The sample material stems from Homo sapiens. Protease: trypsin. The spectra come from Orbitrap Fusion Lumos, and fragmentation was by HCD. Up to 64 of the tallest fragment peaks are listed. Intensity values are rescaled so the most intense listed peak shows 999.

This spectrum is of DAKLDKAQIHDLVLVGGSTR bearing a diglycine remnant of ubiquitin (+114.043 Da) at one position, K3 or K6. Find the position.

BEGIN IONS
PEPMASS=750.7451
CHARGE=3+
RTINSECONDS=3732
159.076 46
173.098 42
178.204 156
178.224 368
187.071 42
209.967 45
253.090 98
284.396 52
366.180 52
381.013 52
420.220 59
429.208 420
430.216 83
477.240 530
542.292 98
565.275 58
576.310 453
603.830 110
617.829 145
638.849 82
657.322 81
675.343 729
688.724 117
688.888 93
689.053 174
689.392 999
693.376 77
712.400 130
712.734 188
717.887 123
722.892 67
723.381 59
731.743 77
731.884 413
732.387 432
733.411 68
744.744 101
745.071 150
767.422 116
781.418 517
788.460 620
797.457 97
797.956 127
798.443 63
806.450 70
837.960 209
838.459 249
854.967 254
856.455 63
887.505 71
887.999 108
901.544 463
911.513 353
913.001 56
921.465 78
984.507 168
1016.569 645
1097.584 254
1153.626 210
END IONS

The assignment to K3 agrees with b3 at 429.208, y16(2+) at 854.967 and y17(2+) at 911.513, while the assignment to K6 does not. The peptide is DAK(gg)LDKAQIHDLVLVGGSTR; the site is K3.

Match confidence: very high
What each peak is: 159.076 -> a2, 173.098 -> y3-H2O(2+), 187.071 -> b2, 253.090 -> internal HD, 420.220 -> y4, 429.208 -> b3, 477.240 -> y5, 542.292 -> b4, 576.310 -> y6, 617.829 -> b10(2+), 657.322 -> b5, 675.343 -> b11(2+), 688.724 -> y18(3+), 688.888 -> y13-H2O(2+), 689.053 -> y18(3+) M+1, 689.392 -> y7, 712.400 -> y19(3+), 712.734 -> y19(3+) M+1, 731.884 -> b12(2+), 732.387 -> b12(2+) M+1, 733.411 -> y14(2+), 744.744 -> parent-H2O(3+), 745.071 -> parent-NH3(3+), 781.418 -> b13(2+), 788.460 -> y8, 797.457 -> y15(2+), 797.956 -> y15(2+) M+1, 837.960 -> b14(2+), 838.459 -> b14(2+) M+1, 854.967 -> y16(2+), 856.455 -> b7, 887.505 -> b15(2+), 901.544 -> y9, 911.513 -> y17(2+), 984.507 -> b8, 1016.569 -> y10, 1097.584 -> b9, 1153.626 -> y11